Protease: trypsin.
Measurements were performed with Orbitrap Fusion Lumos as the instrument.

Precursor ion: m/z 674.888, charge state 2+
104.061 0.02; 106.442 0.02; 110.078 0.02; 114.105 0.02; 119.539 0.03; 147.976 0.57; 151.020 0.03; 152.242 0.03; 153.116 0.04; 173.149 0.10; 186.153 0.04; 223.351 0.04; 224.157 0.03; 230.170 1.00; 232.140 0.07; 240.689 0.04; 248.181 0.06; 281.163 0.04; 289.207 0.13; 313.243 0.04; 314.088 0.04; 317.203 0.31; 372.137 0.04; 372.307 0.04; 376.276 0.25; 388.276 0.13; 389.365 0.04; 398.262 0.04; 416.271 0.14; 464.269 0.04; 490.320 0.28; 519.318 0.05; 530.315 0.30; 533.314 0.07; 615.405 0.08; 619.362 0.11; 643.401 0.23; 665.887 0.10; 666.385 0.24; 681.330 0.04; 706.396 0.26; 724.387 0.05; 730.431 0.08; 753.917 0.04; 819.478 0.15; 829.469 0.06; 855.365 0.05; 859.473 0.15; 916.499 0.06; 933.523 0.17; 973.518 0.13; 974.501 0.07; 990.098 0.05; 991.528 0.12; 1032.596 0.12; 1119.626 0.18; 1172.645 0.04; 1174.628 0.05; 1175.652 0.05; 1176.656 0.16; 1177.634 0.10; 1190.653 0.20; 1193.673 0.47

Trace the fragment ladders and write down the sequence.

At charge 2+, a precursor m/z of 674.888 gives a neutral mass of 1347.761 Da.

y ladder from the C-terminus, baseline water + proton = 19.018:
y1 376.276: +357.258 = K(+229.16)
y2 490.320: +114.044 = N
y3 619.362: +129.042 = E
y4 706.396: +87.034 = S
y5 819.478: +113.082 = L/I
y6 933.523: +114.045 = N
y7 1032.596: +99.073 = V
Remaining mass between the last y ion and MH+: 316.17 = S with the terminal +229.16

Start at 1.007 (a proton) and follow the b series from the N-terminus:
b1 317.203: +316.196 = S with the terminal +229.16
b2 416.271: +99.068 = V
b3 530.315: +114.044 = N
b4 643.401: +113.086 = L/I
b5 730.431: +87.030 = S
b6 859.473: +129.042 = E
b7 973.518: +114.045 = N
(MH+ - H2O) less the final b ion: 357.24 = K(+229.16)

Peptide match (+229.16)-SVNLSENK(+229.16); calc. mass 1347.776 Da. Telling L from I takes more than these masses.

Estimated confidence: fairly confident
Labelled peaks:
230.170 intact tag
289.207 a1
317.203 b1
376.276 y1
388.276 a2
398.262 b2-18
416.271 b2
490.320 y2
530.315 b3
615.405 a4
619.362 y3
643.401 b4
665.887 parent-18^2+
666.385 parent-17^2+
706.396 y4
730.431 b5
819.478 y5
859.473 b6
916.499 y6-17
933.523 y6
973.518 b7
1032.596 y7